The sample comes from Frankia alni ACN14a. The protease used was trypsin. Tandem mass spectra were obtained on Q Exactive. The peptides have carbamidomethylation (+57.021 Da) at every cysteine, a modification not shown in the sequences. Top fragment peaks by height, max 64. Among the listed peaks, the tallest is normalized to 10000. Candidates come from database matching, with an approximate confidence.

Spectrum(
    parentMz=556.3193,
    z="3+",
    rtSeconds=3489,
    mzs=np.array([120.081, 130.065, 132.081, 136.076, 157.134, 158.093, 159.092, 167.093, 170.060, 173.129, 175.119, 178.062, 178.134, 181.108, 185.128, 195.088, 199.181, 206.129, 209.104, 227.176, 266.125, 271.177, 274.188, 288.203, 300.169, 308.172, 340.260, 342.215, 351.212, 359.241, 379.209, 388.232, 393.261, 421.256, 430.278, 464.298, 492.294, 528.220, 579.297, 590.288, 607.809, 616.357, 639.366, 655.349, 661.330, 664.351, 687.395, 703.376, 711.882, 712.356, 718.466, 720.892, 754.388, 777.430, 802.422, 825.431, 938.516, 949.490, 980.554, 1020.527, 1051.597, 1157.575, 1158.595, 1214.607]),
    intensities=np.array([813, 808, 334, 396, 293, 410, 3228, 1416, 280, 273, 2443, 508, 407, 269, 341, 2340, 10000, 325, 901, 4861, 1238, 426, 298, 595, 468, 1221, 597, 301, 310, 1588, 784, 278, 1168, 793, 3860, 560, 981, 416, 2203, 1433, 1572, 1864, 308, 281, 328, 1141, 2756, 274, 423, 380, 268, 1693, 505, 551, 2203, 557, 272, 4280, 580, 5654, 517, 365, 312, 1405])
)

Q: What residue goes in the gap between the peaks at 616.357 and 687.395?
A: Delta = 71.038; match: alanine (A) (residue mass 71.037).

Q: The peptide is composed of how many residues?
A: Residue count: 15.

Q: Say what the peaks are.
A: 175.12 = y_1 +R | 288.20 = y_2 +L | 359.24 = y_3 +A | 430.28 = y_4 +A | 616.36 = y_5 +W | 687.40 = y_6 +A | 802.42 = y_7 +D | 949.49 = y_8 +F | 1020.53 = y_9 +A | 579.30 = y_10++ +H | 1214.61 = y_11 +G | 607.81 = y_11++ | 664.35 = y_12++ +L | 720.89 = y_13++ +L | 777.43 = y_14++ +L | 227.18 = b_2 +LL | 340.26 = b_3 +L | 718.47 = b_7 | 980.55 = b_9 +FD | 1051.60 = b_10 +A | 158.09 = y_1-NH3 | 271.18 = y_2-NH3 | 342.22 = y_3-NH3 | 300.17 = y_5-NH3++ | 655.35 = y_12-H2O++ | 711.88 = y_13-H2O++ | 199.18 = a_2 | 157.13 = internal AL-CO | 167.09 = internal GH-CO | 181.11 = internal HA-CO | 185.13 = internal AL | 195.09 = internal GH | 209.10 = internal HA | 266.13 = internal GHA | 308.17 = internal LGH | 379.21 = internal LGHA | 421.26 = internal LLGH | 120.08 = F immonium | 159.09 = W immonium

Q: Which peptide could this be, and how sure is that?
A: LLLLGHAFDAWAALR (99%)

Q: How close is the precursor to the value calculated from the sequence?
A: Error in ppm: +0.3 (calculated m/z 556.3191).